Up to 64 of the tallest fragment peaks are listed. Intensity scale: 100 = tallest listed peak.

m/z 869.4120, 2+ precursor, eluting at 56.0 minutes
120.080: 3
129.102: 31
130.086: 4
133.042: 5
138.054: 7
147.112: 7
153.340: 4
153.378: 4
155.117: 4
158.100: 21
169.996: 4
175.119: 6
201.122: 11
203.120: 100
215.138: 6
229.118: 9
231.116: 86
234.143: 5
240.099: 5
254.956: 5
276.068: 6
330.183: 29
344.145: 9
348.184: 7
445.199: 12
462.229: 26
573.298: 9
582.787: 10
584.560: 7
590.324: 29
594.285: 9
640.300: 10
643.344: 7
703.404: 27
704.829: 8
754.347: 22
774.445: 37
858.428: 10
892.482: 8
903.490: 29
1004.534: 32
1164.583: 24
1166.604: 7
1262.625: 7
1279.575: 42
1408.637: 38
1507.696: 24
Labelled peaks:
147.112,y_1 +K
234.143,y_2 +S
348.184,y_3 +N
462.229,y_4 +N
590.324,y_5 +K
703.404,y_6 +L
774.445,y_7 +A
903.490,y_8 +E
1004.534,y_9 +T
1164.583,y_10 +C(cam)
582.787,y_10^2
1279.575,y_11 +D
640.300,y_11^2
1408.637,y_12 +E
704.829,y_12^2
1507.696,y_13 +V
754.347,y_13^2
231.116,b_2 +MV
330.183,b_3 +V
129.102,y_1-H2O
130.086,y_1-NH3
445.199,y_4-NH3
573.298,y_5-NH3
203.120,a_2
201.122,internal VE-CO
229.118,internal VE
344.145,internal VED
133.042,C(cam) immonium
Plausible peptides:
1. MVVEDC(cam)TEALKNNSK (prob. 0.99)
PTMs: carbamidomethylation on C6 | Molecular formula: C70H120N20O27S2 | Explained intensity: 84% | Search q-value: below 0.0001 | Protein match: TOM70 (MEDL_47691, A0A8S3TN41) | Protein positions: 92-106

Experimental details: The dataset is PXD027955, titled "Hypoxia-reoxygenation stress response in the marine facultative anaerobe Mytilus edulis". The sample originates from Mytilus edulis. Experimental condition: material: digestive gland mitochondria; extract: phosphoprotein enrichment; treatment: hypoxia-reoxygenation (10 min anoxia, 15 min reoxygenation). Peptides were produced with trypsin as the protease. Instrument = Q Exactive.